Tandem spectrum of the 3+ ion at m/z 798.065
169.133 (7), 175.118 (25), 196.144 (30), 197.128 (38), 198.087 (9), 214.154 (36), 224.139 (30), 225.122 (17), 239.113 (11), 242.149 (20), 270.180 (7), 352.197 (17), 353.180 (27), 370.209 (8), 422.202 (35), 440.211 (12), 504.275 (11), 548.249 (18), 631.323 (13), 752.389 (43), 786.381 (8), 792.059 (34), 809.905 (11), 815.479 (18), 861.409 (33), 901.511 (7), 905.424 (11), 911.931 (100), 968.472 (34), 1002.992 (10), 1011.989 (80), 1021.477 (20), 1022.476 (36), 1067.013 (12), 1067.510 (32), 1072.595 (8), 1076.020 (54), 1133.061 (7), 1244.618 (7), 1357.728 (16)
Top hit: QLQSLTCDLESLRGTNESLER
ID confidence: firm
Modifications: none; Molecular formula: C97H166N30O38S; Matched intensity: 71%; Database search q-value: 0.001; Observed mass: 2391.173 Da; Order not fixed by the main ion series: Q1-L2, L9-E10, S11-R13, G14-E17, S18-E20
Fragment annotation:
| m/z | ion |
|---|---|
| 175.118 | y1 |
| 214.154 | a2 |
| 224.139 | b2-H2O |
| 225.122 | b2-NH3 |
| 242.149 | b2 |
| 352.197 | b3-H2O |
| 353.180 | b3-NH3 |
| 370.209 | b3 |
| 440.211 | b4-NH3 |
| 504.275 | y4 |
| 631.323 | y11 2+ |
| 752.389 | y13 2+ |
| 792.059 | parent-H2O 3+ |
| 809.905 | y14 2+ |
| 861.409 | y15 2+ |
| 905.424 | y8 |
| 911.931 | y16 2+ |
| 968.472 | y17 2+ |
| 1002.992 | y18-H2O 2+ |
| 1011.989 | y18 2+ |
| 1067.013 | y19-H2O 2+ |
| 1067.510 | y19-NH3 2+ |
| 1076.020 | y19 2+ |
| 1244.618 | y11-NH3 |

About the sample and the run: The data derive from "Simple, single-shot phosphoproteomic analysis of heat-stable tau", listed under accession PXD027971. The study covers Macaca mulatta and Rattus norvegicus. Conditions of this sample: material: dorsolateral prefrontal cortex; time: 28.6 years of age; age group: aged; extract: heat-stable fraction, total lysate (unenriched). Proteolytic enzyme: trypsin. Instrument = Q Exactive.